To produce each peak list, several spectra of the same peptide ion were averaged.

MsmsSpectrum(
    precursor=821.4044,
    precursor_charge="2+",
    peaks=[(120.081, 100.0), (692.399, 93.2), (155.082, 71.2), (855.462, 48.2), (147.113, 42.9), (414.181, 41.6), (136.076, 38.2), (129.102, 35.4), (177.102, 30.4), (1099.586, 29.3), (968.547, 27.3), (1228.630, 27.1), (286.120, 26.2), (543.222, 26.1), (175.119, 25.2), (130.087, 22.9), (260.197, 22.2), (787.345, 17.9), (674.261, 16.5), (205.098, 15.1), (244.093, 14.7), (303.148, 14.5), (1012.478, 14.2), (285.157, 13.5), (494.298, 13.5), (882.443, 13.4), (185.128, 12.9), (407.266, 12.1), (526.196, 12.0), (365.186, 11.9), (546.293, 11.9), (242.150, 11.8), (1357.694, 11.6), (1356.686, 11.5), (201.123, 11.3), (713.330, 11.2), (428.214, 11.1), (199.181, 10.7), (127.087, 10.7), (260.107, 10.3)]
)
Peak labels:
y1	147.113
y2	260.197
y3	407.266
y4	494.298
y6	692.399
y7	855.462
y8	968.547
y9	1099.586
y10	1228.630
y11	1356.686
b2	155.082
b3	286.120
b4	414.181
b5	543.222
b6	674.261
b7	787.345
y1-H2O	129.102
y1-NH3	130.087
b5-NH3	526.196
a2	127.087
int MQ	260.107
int PTSFL	546.293
immonium F	120.081
immonium Y	136.076
y11 M+1	1357.694
Best match: PGMQEMLYPTSFLK
Est. probability: 0.99
Also possible: nothing close
Formula: C75H116N16O21S2 | Share of listed intensity explained: 78% | Backbone bonds with an ion: 11 of 13 | Protein's organism: Escherichia coli | Order not shown by the fragments: P1-G2, P9-T10

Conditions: The sample was sourced from Escherichia coli. Acquired with HCD fragmentation.